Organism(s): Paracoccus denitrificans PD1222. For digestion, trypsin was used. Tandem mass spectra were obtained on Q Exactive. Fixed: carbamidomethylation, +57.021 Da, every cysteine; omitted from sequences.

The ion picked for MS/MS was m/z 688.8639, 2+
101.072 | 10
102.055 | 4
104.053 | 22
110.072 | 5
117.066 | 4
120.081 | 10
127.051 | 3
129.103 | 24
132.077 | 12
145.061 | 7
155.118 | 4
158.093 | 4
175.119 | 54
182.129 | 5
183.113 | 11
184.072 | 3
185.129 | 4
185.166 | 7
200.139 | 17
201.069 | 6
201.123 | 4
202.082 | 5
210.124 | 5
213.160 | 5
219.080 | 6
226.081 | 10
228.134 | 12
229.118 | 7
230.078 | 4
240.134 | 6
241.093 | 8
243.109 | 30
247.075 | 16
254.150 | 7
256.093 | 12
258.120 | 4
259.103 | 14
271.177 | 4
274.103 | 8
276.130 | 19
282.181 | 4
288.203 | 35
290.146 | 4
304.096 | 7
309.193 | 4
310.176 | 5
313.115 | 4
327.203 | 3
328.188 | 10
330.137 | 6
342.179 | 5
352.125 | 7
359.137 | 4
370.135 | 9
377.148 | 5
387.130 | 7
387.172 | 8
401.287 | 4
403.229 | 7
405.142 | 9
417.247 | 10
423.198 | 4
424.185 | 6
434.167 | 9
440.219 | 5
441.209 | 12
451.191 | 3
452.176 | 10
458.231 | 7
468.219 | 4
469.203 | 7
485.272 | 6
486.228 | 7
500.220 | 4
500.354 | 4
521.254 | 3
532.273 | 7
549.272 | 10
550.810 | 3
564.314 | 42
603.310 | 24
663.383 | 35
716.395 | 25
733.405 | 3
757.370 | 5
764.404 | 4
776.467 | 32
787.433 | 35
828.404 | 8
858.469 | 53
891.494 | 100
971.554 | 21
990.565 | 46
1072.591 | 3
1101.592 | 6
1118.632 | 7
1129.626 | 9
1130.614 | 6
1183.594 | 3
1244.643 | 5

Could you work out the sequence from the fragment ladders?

For the precursor at m/z 688.8639 in charge state 2+, the neutral mass is 1375.713 Da.

y ladder, read from the C-terminal end, beginning with water plus a proton (19.018):
y1 175.119: +156.101 = R
y2 288.203: +113.084 = L/I
y3 417.247: +129.044 = E
y4 564.314: +147.067 = F
y5 663.383: +99.069 = V
y6 776.467: +113.084 = L/I
y7 891.494: +115.027 = D
y8 990.565: +99.071 = V
y9 1118.632: +128.067 = Q
Spacing between the final y ion and MH+: 258.09 = maybe E + E

b series, read from the N-terminus, starting from a proton (1.007):
b2 145.061: +144.054 = a gap consistent with G + S
b3 259.103: +114.042 = N
b5 486.228: +227.125 = a gap consistent with A + R, or L/I + N, or Q + V

What the steps support is <gap 144.054>NQVDLVFELR; they leave the rest open. L = Leu or Ile.

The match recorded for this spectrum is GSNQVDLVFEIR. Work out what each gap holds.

Gap 144.054 -> GS (144.053)
Calculated mass 1375.710 Da; observed 1375.713 Da.

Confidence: 99%
Assignments: 891.494 y7, 175.119 y1, 990.565 y8, 564.314 y4, 288.203 y2, 663.383 y5, 776.467 y6, 259.103 b3, 417.247 y3, 328.188 int VDL, 120.081 Imm-F, 101.072 Imm-Q, 370.135 b4-NH3, 241.093 b3-H2O, 486.228 b5, 1118.632 y9, 145.061 b2, 469.203 b5-NH3, 1101.592 y9-NH3, 342.179 int NQV, 271.177 y2-NH3, 158.093 y1-NH3, 102.055 Imm-E, 117.066 a2, 468.219 b5-H2O, 550.810 y9-H2O^2, 127.051 b2-H2O